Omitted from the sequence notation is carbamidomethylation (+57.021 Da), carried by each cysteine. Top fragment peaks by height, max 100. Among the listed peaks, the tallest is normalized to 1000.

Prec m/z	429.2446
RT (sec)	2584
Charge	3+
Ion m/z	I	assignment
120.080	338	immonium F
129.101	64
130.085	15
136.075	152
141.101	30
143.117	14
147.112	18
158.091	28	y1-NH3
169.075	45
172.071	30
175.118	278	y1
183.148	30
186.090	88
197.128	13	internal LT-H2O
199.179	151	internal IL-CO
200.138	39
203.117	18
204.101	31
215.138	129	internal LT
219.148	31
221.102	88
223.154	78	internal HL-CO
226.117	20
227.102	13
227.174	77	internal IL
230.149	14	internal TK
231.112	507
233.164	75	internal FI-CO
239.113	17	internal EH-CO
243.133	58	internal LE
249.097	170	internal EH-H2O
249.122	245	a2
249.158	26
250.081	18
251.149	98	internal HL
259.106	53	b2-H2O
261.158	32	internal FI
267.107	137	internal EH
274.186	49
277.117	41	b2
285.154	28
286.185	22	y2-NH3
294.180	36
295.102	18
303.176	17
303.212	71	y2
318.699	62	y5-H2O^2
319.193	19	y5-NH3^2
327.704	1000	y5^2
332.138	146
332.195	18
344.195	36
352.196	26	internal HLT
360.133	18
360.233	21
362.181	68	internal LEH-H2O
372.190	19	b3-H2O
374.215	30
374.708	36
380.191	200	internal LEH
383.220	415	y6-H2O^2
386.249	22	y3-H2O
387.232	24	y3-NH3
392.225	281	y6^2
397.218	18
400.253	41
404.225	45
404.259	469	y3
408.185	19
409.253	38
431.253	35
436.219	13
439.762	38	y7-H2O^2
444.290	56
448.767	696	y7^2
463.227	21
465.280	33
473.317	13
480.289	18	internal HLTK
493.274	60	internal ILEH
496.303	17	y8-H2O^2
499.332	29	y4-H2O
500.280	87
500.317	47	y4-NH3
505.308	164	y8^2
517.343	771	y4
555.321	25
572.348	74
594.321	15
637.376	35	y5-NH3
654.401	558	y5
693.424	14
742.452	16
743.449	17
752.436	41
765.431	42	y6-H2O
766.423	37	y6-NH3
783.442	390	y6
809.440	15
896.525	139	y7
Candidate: EFILEHLTKR, probability 50%; or EFIIEHLTKR, probability 50%
Measured neutral mass: 1284.712 Da

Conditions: Digestion enzyme: trypsin. The spectra come from Orbitrap Fusion Lumos, and fragmentation was by HCD.